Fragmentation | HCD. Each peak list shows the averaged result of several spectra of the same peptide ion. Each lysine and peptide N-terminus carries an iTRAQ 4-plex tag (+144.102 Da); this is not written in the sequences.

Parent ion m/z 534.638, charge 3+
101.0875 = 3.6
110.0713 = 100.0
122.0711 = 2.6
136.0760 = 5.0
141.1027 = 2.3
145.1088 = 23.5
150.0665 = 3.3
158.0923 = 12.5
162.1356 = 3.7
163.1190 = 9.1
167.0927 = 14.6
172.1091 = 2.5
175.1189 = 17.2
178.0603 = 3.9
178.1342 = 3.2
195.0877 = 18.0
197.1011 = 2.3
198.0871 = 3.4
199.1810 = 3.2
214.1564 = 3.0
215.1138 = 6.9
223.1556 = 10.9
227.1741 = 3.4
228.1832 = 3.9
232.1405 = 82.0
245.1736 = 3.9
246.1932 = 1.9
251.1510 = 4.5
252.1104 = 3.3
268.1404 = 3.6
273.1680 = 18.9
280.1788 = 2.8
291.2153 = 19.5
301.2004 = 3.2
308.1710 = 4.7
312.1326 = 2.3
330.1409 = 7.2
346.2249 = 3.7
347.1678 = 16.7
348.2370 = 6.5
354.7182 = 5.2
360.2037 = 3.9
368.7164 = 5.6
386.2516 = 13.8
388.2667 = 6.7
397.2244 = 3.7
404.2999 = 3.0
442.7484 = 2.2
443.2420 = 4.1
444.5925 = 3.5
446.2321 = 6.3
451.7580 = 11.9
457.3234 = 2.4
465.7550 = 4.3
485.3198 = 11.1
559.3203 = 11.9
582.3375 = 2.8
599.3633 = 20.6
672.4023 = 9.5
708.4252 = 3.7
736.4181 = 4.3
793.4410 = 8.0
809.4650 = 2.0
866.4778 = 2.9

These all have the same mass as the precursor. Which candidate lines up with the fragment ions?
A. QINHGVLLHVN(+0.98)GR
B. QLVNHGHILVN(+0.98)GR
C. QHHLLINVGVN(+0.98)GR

B: QLVNHGHILVN(+0.98)GR.

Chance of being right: 99%
Fragment assignments: 175.12 y1; 232.14 y2; 347.17 y3; 446.23 y4; 559.32 y5; 672.40 y6; 809.47 y7; 866.48 y8; 273.17 b1; 386.25 b2; 485.32 b3; 599.36 b4; 736.42 b5; 368.72 b5^2+; 793.44 b6; 397.22 b6^2+; 465.76 b7^2+; 158.09 y1-NH3; 215.11 y2-NH3; 330.14 y3-NH3; 582.34 b4-NH3; 360.20 b5-NH3^2+; 245.17 a1; 457.32 a3; 708.43 a5; 167.09 internal HG-CO; 195.09 internal HG; 199.18 internal IL-CO; 223.16 internal HI-CO; 227.17 internal IL; 251.15 internal HI; 252.11 internal NH; 308.17 internal GHI; 110.07 immonium H; 145.11 intact tag